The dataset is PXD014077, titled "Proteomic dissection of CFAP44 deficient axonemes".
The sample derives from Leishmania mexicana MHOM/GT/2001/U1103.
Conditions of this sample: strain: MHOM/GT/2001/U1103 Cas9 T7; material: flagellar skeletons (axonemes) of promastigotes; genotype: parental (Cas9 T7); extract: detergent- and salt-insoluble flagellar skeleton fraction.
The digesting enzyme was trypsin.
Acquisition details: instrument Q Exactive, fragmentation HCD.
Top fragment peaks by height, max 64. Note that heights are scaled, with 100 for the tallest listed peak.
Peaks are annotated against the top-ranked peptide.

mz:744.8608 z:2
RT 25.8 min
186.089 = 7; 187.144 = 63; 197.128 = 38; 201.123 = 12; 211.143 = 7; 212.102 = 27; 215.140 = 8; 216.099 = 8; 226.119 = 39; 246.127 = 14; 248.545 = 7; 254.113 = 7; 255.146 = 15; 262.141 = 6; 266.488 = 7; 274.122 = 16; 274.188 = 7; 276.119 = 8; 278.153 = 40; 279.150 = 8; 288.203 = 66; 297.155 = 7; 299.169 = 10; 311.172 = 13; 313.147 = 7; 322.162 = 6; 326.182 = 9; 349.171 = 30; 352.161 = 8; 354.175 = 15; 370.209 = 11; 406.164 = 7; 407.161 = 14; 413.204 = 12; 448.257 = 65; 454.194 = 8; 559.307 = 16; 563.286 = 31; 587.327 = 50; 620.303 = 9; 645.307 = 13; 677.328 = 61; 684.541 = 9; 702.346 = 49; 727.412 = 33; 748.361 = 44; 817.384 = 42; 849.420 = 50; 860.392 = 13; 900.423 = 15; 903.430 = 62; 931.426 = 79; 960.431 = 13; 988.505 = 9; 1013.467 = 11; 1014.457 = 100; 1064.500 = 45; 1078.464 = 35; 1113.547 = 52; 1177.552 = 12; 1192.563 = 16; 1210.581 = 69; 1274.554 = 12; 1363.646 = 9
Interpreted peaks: 587.327 y5, 702.346 y6, 817.384 y7, 1078.464 y9, 215.140 b2, 900.423 y8-CH4SO, 1014.457 y9-CH4SO, 1210.581 y11-CH4SO, 197.128 b2-H2O, 187.144 a2
Peptide call: TIPVNM[Oxidation]DDANVQR
Estimated confidence: 90%
PTMs: oxidation on M6
Monoisotopic mass: 1487.7038 Da
Precursor mass error: +2.2 ppm
Share of listed intensity explained: 29%
Cleavages seen: 5 of 12
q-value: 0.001
Protein match: Uncharacterized protein (LMXM_26_1120, E9AY91)
Taxon: Leishmania mexicana
Precursor neutral mass: 1487.707 Da